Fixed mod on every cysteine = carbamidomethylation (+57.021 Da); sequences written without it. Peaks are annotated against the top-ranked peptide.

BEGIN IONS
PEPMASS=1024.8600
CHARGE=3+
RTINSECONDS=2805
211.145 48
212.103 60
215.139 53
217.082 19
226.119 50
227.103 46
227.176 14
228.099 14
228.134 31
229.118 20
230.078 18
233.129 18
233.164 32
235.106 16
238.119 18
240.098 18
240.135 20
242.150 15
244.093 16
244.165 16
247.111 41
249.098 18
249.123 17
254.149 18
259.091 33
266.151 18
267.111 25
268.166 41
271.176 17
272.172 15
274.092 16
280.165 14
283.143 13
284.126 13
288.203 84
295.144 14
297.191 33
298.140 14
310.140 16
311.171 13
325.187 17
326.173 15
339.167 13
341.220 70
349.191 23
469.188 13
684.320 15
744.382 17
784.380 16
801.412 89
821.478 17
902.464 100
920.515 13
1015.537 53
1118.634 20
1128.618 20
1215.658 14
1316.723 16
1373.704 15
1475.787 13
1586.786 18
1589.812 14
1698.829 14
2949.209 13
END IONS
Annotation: 288.203 [y2+ +IR]; 744.382 [y6+]; 801.412 [y7+ +G]; 902.464 [y8+ +T]; 1015.537 [y9+ +I]; 1128.618 [y10+ +L]; 1215.658 [y11+ +S]; 1316.723 [y12+ +T]; 1373.704 [y13+ +G]; 1589.812 [y15+ +DT]; 212.103 [b3+ +GPG]; 325.187 [b4+ +L]; 271.176 [y2-NH3+]; 784.380 [y7-NH3+]; 297.191 [a4+]; 268.166 [PGL internal]
Peptide: GPGLTLCAKGCAAILDTGTSLITGPTEEIR (fairly confident)
Mods: only the fixed ones | Formula: C130H222N36O45S2 | Monoisotopic mass: 3071.5631 Da | Source protein: Napsin-A (NAPSA, O96009) | Residues: 268-297 | Neutral mass: 3071.558 Da | Residues the ladder does not order: G1-G3, T5-L15, D16-T17, P25-E28, I29-R30

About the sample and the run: Species of origin: Homo sapiens. Urinary exosomes isolated from human urine; proteins digested, peptides fractionated for deep proteome analysis; ubiquitin-remnant (K-GG) peptides enriched by immunoprecipitation; LC-MS/MS on Q Exactive. The sample: material: urinary exosomes. Fragmentation was carried out by HCD.